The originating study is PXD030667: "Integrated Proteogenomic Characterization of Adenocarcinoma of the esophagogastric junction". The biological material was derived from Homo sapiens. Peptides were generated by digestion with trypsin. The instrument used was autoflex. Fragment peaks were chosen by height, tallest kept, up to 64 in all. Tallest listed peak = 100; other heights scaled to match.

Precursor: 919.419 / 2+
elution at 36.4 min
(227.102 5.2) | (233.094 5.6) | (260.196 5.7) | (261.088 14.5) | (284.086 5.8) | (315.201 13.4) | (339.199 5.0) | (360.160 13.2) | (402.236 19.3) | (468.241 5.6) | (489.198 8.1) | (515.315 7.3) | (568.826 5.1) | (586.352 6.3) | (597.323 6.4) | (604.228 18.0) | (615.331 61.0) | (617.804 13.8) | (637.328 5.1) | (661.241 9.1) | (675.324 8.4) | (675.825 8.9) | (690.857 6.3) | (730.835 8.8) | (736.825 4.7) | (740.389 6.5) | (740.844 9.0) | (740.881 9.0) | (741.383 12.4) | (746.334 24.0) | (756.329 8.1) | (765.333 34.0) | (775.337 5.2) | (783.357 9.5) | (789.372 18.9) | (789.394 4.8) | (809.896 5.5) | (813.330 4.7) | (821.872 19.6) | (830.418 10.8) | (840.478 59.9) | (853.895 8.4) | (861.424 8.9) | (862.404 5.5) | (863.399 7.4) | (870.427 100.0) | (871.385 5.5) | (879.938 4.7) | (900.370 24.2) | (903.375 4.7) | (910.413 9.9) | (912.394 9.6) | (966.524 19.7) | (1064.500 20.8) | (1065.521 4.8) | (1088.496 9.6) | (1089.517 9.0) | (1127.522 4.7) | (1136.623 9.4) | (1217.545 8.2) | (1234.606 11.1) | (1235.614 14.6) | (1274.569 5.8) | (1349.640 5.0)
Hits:
1. MEVEDGLGS[+79.9663]PKPEEIK | confident, 99%
Mods: phosphorylation on S9 | Chemical formula: C75H125N18O31PS | Calculated mass: 1836.8216 Da | Bonds covered: 10 of 15 | Observed mass: 1836.823 Da | Residues the ladder does not order: G8-S9, P10-K11, P12-E14, I15-K16
Annotated peaks: internal-PE at 227.102; a2 at 233.094; y2 at 260.196; b2 at 261.088; b3 at 360.160; b4 at 489.198; y11-H3PO4++ at 568.826; y5-H2O at 597.323; b5 at 604.228; y5 at 615.331; y11++ at 617.804; b6 at 661.241; y12++ at 675.324; y12++ isotope at 675.825; y13-H3PO4++ at 690.857; y13-H2O++ at 730.835; y14-H3PO4++ at 740.389; b14-H3PO4++ at 740.844; b7-H2O at 756.329; y14++ at 789.372; b8-H2O at 813.330; y7 at 840.478; y15++ at 853.895; precursor-H3PO4++ at 870.427; b9-H3PO4 at 900.370; precursor-H2O++ at 910.413; y9-H3PO4 at 966.524; y9 at 1064.500; y11-H3PO4 at 1136.623; y11 at 1234.606; y11 isotope at 1235.614; y12 at 1349.640